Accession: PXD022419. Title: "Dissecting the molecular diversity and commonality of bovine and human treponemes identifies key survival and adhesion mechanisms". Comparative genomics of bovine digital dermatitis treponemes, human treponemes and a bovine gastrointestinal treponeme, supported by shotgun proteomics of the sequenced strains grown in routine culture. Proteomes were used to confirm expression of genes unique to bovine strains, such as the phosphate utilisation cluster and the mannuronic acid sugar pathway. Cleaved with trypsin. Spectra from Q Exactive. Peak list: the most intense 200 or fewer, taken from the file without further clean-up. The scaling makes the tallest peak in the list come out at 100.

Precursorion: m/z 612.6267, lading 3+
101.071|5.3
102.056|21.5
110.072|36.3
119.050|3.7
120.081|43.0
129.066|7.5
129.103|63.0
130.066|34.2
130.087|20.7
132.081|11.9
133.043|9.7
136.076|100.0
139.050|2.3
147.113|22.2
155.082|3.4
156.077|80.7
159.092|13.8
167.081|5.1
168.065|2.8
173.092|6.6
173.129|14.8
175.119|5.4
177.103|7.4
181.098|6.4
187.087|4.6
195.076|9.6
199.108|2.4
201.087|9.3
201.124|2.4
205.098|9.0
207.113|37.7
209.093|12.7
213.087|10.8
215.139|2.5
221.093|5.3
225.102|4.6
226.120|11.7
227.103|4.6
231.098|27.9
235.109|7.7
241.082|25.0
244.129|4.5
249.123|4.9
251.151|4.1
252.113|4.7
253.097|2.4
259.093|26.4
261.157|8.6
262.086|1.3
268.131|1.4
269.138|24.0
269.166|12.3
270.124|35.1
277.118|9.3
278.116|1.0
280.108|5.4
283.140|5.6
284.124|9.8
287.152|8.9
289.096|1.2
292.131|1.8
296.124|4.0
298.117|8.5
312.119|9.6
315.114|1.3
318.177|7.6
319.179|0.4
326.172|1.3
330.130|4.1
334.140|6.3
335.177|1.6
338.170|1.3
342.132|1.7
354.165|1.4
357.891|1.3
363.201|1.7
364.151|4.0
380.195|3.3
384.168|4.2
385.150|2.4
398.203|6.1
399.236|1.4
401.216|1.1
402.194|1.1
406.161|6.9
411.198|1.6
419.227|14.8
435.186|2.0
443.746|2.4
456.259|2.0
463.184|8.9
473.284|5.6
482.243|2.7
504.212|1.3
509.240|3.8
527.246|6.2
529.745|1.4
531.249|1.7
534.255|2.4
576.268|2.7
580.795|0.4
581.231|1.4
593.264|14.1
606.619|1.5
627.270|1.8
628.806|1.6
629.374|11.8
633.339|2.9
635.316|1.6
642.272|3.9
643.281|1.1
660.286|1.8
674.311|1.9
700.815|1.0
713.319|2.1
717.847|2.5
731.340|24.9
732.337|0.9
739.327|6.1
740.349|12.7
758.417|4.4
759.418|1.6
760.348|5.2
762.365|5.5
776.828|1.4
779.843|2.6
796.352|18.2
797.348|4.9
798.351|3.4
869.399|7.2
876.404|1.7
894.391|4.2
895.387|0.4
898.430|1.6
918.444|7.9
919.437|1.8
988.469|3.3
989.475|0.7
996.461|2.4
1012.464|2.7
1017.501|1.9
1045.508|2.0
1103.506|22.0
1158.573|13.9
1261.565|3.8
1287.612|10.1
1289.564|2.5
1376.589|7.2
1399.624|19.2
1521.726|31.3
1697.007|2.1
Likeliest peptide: QWSFEIREPEDTGNK (99%)
Modifications: none; Chemical formula: C80H118N22O28; Monoisotopic mass: 1834.8486 Da; Error: +5.3 ppm; Matched intensity: 27%; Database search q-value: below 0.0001; Source protein: OmpA-like domain-containing protein (HMPREF9195_00885, A0AA87NSX2)
Annotated peaks:
- a1, 101.071
- imm E, 102.056
- imm F, 120.081
- y1-H2O, 129.103
- y1-NH3, 130.087
- y1, 147.113
- imm W, 159.092
- y2-NH3, 244.129
- y2, 261.157
- a2, 287.152
- b2-NH3, 298.117
- y3, 318.177
- y3 M+1, 319.179
- internal PED, 342.132
- internal SFE, 364.151
- b3-H2O, 384.168
- b3-NH3, 385.150
- internal EIR, 399.236
- y4-H2O, 401.216
- y4-NH3, 402.194
- y4, 419.227
- y5, 534.255
- prec-H2O^3+, 606.619
- y11-H2O^2+, 635.316
- b5-H2O, 660.286
- b11-NH3^2+, 700.815
- y12^2+, 717.847
- y7, 760.348
- b13-NH3^2+, 779.843
- y9, 1045.508
- y10, 1158.573
- y11, 1287.612
- b11-H2O, 1399.624
- y13, 1521.726
Probably co-isolated: EPSLGPC[Carbamidomethyl]FGMK (2+, m/z 611.79): b2 227.103, y3 335.177, y4 482.243, y5 642.272, y6 739.327, y7 796.352, y9 996.461